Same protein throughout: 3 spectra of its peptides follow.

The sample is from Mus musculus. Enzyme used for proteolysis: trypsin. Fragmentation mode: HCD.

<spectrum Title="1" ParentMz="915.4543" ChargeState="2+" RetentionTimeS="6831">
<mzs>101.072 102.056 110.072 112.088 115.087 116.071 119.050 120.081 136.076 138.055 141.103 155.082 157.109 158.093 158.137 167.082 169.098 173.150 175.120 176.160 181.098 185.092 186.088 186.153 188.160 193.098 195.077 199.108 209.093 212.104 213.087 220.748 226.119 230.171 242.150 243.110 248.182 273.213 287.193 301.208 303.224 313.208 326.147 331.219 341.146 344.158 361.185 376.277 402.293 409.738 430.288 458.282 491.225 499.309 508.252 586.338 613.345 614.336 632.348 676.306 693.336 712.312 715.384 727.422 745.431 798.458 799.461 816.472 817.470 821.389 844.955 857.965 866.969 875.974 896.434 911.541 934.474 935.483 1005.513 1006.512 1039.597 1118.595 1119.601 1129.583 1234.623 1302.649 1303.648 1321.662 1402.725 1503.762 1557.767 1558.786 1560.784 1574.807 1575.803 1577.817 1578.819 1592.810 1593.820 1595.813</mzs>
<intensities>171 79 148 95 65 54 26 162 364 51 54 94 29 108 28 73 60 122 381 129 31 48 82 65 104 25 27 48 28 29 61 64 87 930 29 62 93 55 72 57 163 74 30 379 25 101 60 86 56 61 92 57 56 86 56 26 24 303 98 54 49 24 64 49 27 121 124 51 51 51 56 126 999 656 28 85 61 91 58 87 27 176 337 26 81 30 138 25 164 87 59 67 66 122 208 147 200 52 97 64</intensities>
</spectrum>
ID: [TMT6plex]-TVS[Phospho]DLALQNAFGER - 99%
Peaks accounted for:
101.072	immonium Q
102.056	immonium E
112.088	immonium R-NH3
120.081	immonium F
157.109	y1-H2O
158.093	y1-NH3
175.120	y1
230.171	whole tag
303.224	a1
331.219	b1
344.158	y3-NH3
361.185	y3
402.293	a2
430.288	b2
491.225	y4-NH3
499.309	b3-H3PO4
508.252	y4
614.336	b4-H3PO4
676.306	y6-NH3
693.336	y6
712.312	b4
727.422	b5-H3PO4
798.458	b6-H3PO4
799.461	b6-H3PO4 M+1
821.389	y7
896.434	b6
911.541	b7-H3PO4
934.474	y8
1005.513	y9
1039.597	b8-H3PO4
1118.595	y10
1302.649	y12-H3PO4

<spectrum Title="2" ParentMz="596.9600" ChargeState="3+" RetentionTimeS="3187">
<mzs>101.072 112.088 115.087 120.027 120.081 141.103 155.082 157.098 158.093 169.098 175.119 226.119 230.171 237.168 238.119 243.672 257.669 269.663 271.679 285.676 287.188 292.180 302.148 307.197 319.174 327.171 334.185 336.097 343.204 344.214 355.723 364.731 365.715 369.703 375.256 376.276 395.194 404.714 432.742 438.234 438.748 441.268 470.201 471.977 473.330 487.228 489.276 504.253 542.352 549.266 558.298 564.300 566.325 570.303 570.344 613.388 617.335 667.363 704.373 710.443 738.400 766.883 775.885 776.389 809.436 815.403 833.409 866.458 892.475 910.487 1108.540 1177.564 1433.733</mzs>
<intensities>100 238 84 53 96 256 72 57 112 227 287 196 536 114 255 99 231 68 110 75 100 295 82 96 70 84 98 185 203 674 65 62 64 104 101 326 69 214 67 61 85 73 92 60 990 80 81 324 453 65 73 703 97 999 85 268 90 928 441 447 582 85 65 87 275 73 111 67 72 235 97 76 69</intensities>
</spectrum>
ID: [TMT6plex]-QRS[Phospho]FQESLGQGSR - 99%
Peaks accounted for:
101.072	immonium Q
112.088	immonium R-NH3
120.081	immonium F
158.093	y1-NH3
175.119	y1
230.171	whole tag
257.669	b2²⁺
292.180	b3-H3PO4²⁺
302.148	y3-NH3
319.174	y3
365.715	b4-H3PO4²⁺
487.228	y5-NH3
504.253	y5
564.300	prec-H3PO4³⁺
617.335	y6
704.373	y7
815.403	y8-H2O
833.409	y8
1108.540	y10
1177.564	y11-H3PO4

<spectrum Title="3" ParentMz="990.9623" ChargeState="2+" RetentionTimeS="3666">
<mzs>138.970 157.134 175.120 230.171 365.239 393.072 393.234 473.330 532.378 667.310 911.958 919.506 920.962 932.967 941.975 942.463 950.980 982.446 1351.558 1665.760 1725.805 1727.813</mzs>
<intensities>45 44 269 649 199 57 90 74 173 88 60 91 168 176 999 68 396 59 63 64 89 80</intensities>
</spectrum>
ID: [TMT6plex]-YC[Carbamidomethyl]NS[Phospho]LDEEEK[TMT6plex]R - 99%
Peaks accounted for:
175.120	y1
230.171	whole tag
365.239	a1
393.234	b1
532.378	y2
667.310	b3
919.506	y5
941.975	prec-H3PO4²⁺
982.446	prec-NH3²⁺

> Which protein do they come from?
Prickle-like protein 2 (Prickle2, Q80Y24).

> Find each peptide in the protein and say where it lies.
YCNSLDEEEKR (89-99), QRSFQESLGQGSR (730-742), TVSDLALQNAFGER (752-765).

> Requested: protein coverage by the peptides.
4% of the sequence (38 out of 845 residues).